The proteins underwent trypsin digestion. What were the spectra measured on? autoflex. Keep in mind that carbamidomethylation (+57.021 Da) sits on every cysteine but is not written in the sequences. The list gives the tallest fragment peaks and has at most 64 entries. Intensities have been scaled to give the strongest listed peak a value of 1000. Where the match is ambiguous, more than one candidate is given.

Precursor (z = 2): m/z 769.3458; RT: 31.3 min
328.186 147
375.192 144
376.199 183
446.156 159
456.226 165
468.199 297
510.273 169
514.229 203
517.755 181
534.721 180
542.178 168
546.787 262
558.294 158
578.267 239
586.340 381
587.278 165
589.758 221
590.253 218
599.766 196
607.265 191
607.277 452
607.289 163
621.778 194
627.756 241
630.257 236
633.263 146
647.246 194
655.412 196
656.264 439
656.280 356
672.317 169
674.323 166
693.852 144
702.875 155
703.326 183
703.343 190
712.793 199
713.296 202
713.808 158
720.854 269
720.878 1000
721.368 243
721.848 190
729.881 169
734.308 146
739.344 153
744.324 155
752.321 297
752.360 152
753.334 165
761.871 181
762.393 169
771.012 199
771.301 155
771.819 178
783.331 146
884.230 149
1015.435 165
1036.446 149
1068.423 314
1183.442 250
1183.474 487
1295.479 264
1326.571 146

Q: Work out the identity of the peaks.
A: 375.192 [y3+ +AER]; 752.321 [y6+ +S(+79.97)PL]; 1068.423 [y9+ +SND]; 534.721 [y9++]; 1183.474 [y10+ +D]; 656.264 [y11++ +Q]; 712.793 [y12++ +L]; 734.308 [y6-H2O+]; 607.277 [y11-H3PO4++]; 647.246 [y11-H2O++]; 713.296 [y12++ iso1]

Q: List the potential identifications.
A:
1. ILQDSNDS(+79.97)PLAER (confidence 98%)

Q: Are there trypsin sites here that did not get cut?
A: The peptide contains none.